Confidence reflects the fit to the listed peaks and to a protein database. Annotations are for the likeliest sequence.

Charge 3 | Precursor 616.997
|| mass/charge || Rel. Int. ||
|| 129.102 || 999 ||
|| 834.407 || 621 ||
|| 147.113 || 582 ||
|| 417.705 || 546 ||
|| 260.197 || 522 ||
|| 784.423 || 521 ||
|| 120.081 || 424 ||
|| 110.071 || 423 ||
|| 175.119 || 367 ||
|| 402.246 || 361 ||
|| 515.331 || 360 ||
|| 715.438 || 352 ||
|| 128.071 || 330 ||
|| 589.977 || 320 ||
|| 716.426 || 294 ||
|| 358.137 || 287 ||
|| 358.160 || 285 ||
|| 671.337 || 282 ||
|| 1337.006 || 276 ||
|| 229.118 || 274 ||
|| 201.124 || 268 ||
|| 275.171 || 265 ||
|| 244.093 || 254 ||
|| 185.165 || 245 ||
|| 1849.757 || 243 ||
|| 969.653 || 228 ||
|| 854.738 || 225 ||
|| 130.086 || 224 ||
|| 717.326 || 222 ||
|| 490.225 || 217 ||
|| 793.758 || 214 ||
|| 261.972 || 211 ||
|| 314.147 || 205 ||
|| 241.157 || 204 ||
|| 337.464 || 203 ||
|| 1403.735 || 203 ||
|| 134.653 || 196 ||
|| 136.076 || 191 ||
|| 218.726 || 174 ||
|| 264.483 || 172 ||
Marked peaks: none
Suggested sequence: none found
Measured neutral mass: 1847.969 Da

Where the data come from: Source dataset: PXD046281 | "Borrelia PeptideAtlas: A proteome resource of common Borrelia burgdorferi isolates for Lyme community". In terms of species, the sample is from Borreliella burgdorferi. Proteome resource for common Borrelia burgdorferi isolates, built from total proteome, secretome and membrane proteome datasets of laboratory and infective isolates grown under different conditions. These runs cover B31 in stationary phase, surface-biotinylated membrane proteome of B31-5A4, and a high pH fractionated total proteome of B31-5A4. The sample: run type: fraction series; strain: B31-5A4; extract: total proteome, high pH reversed-phase fractionation; fraction: fraction 8.